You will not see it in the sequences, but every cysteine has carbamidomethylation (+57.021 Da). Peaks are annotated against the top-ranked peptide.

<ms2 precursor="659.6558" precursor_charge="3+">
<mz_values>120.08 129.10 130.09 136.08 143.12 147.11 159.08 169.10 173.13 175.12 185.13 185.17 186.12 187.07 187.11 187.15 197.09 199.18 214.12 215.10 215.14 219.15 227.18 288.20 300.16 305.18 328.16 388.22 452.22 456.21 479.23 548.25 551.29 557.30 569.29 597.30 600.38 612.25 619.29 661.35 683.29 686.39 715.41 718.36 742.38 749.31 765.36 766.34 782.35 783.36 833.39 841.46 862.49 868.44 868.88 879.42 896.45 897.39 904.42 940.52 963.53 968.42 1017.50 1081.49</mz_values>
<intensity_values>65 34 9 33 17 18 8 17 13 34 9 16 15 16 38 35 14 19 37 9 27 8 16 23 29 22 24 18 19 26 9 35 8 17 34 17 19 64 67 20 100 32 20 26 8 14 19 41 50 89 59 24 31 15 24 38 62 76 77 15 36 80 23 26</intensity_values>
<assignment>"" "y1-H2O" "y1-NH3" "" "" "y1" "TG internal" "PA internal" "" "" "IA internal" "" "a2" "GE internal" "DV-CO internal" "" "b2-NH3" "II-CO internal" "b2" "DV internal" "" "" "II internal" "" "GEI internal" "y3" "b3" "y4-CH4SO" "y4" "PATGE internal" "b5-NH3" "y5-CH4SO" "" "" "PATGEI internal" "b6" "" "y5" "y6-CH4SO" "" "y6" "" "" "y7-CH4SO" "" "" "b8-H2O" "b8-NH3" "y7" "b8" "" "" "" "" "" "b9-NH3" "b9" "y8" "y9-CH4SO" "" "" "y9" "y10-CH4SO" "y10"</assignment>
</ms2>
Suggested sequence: VNNPATGEIIADVACM[Oxidation]GTK
Estimated confidence: firm, 99%
PTMs: oxidation on M16 | Chemical formula: C81H137N23O30S2 | Precursor mass error: +5.7 ppm | Intensity explained: 68% | Cleavages seen: 13 of 18 | Measured neutral mass: 1975.946 Da

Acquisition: Biological source: Arabidopsis thaliana. Conditions of this sample: strain: Col-0; genotype: wild type; material: seedlings (cotyledons); treatment: lincomycin; time: 6 days after sowing; extract: soluble protein fraction. For digestion, trypsin was used. Measurements were performed with Q Exactive as the instrument.